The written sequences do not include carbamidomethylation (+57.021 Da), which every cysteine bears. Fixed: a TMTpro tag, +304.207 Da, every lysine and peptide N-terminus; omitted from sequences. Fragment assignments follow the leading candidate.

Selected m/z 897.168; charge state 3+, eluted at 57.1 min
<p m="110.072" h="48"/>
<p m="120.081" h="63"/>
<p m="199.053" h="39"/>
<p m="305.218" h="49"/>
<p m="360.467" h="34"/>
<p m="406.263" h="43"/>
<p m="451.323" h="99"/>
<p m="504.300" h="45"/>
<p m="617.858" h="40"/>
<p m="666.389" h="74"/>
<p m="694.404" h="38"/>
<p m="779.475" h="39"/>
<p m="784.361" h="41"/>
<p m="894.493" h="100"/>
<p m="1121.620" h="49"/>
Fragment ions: y1 +K = 451.323, y3 +NE = 694.404, b1 +T = 406.263, b3 +PY = 666.389, b4 +L = 779.475, b5 +D = 894.493, b7 +LN = 1121.620, cleaved tag = 305.218
ID: TPYLDLNLETGVLYVNEK, probable
Mods: only the fixed ones
Elemental formula: C111[13C]14H199N23[15N]4O37
Calculated monoisotopic mass: 2688.4871 Da
Intensity explained: 61%
Bond coverage: 7 of 17
Organism: Mus musculus
Order not shown by the fragments: P2-Y3, L6-N7, L8-V15, N16-E17

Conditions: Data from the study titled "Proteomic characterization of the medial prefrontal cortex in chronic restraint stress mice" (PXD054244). The sample is from Mus musculus. The sample: material: medial prefrontal cortex. Protease: trypsin. MS used: Orbitrap Fusion Lumos.